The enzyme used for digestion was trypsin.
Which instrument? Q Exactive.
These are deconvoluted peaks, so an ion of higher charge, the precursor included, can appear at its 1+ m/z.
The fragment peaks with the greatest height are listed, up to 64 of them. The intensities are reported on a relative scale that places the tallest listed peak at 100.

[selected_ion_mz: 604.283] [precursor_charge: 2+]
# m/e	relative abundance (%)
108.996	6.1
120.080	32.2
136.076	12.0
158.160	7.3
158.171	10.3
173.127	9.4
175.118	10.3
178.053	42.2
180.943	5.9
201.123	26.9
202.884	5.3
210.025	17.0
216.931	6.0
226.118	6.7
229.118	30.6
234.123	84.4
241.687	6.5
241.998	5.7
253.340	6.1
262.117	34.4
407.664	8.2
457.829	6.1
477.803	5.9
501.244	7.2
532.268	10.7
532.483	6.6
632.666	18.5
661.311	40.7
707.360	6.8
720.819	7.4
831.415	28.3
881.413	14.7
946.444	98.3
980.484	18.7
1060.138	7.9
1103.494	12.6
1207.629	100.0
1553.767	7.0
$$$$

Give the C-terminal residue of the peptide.
R, that is, arginine.

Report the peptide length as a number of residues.
10 residues long.

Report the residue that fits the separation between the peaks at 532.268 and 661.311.
With a residue mass of 129.043, glutamate (E) matches the gap of 129.043.

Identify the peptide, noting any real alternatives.
NFDGLEEIDR, very strong

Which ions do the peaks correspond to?
m/z 175.118: y1
m/z 532.268: y4
m/z 661.311: y5
m/z 831.415: y7
m/z 946.444: y8
m/z 262.117: b2
m/z 234.123: a2
m/z 201.123: int. ID-28
m/z 229.118: int. ID
m/z 120.080: immonium F

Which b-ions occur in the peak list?
b2.

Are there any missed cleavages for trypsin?
No missed sites.